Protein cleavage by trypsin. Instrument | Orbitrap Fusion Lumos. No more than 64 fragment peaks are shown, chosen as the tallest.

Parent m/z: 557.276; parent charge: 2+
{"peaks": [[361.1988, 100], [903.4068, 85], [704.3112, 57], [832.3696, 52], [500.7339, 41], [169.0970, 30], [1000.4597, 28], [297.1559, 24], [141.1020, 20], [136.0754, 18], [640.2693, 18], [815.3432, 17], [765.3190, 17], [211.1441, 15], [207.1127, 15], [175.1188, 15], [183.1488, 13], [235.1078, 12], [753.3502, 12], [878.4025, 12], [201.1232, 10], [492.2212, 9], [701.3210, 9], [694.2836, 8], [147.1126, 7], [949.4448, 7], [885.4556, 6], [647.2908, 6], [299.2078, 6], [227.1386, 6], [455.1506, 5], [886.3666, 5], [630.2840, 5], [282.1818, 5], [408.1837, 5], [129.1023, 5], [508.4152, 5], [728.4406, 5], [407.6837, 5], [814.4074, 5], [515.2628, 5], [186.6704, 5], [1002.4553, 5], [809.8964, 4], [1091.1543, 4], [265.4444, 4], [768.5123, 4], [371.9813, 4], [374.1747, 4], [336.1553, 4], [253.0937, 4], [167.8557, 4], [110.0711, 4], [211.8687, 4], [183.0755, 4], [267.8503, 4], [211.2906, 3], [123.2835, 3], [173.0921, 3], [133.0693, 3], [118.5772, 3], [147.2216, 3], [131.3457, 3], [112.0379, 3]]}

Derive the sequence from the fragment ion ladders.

Given a precursor m/z of 557.276 and a charge of 2+, the neutral mass equals 1112.537 Da.

Series: y; read from: C-terminus; start: water plus a proton (19.018):
y1 175.1188: +156.1010 = R
y2 361.1988: +186.0800 = W
y(n) 647.2908: +286.0920 = a gap of unknown composition
y(n) 704.3112: +57.0204 = G
y(n) 832.3696: +128.0584 = Q
y(n) 903.4068: +71.0372 = A
y(n) 1000.4597: +97.0529 = P
The gap from the last y ion to the whole peptide (MH+) is 113.09, which corresponds to L/I

b ladder as read from the N-terminus, with a proton (1.007) as the base:
b2 211.1441: +210.1368 = a mass that would fit L/I + P
b3 282.1818: +71.0377 = A
b(n) 753.3502: +471.1684 = a gap of unknown composition
Whole peptide (MH+, less water) minus the last b ion: 342.18 = a mass that would fit R + W

Sequence with mass gaps: LPAQG{286.0920}WR. Mass does not tell L from I, so L stands for either.

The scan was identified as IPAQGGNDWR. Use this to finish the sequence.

GND weighs 286.091, for the gap of 286.0920.
The whole peptide comes to 1112.536 Da, against 1112.537 measured.

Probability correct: 99%
Peaks accounted for: 175.1188: y1 | 361.1988: y2 | 647.2908: y5 | 704.3112: y6 | 832.3696: y7 | 903.4068: y8 | 1000.4597: y9 | 500.7339: y9^2 | 211.1441: b2 | 282.1818: b3 | 753.3502: b8 | 815.3432: y7-17 | 407.6837: y7-18^2 | 492.2212: y9-17^2 | 183.1488: a2 | 141.1020: PA-28 internal | 169.0970: PA internal | 297.1559: PAQ internal | 408.1837: y7-18^2 iso1
Apparently also in the isolation window: YALADM[+15.9949]EQR, charge 2, m/z 556.76; its peaks: 235.1078: b2 | 694.2836: y5 | 765.3190: y6 | 878.4025: y7 | 949.4448: y8